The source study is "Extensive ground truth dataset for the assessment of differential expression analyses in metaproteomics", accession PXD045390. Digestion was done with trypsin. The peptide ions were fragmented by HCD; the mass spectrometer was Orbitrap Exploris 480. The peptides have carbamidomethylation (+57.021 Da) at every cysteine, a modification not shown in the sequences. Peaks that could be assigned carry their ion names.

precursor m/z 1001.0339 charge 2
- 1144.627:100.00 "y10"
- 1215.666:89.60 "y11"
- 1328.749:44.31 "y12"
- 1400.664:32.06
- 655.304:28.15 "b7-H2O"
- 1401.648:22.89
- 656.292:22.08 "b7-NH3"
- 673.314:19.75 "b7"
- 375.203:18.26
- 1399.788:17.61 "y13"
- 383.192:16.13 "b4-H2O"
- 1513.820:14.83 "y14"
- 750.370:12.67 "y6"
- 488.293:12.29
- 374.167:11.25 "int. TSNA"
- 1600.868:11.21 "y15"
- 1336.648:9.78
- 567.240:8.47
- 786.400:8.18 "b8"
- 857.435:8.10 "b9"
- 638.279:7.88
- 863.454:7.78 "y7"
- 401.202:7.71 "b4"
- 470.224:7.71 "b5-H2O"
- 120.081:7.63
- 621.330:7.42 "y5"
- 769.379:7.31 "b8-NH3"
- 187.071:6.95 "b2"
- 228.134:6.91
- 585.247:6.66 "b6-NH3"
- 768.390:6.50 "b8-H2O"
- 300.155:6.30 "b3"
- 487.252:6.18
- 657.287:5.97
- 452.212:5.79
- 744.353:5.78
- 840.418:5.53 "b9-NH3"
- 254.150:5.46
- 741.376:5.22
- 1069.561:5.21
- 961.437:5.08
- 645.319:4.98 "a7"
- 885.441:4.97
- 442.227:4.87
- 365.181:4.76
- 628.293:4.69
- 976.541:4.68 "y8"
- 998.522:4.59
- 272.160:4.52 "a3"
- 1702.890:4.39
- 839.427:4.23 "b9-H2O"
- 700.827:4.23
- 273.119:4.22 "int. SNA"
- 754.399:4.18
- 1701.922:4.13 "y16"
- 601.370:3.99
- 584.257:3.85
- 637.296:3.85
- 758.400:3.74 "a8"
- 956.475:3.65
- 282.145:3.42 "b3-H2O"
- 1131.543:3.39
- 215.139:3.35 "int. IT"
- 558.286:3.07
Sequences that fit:
1. EGITSNAIAPALIETEMLK	secure
Modified residues: none | Chemical formula: C87H149N21O30S | Explained intensity: 69% | Backbone bonds with an ion: 12 of 18 | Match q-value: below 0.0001 | Measured neutral mass: 2000.053 Da
Probable second peptide in the scan: NLFLLPGDGIGPEAM(+15.99)GEVR [z=2] - b2 228.134, b3 375.203, b5 601.370, y9 961.437, y11 1131.543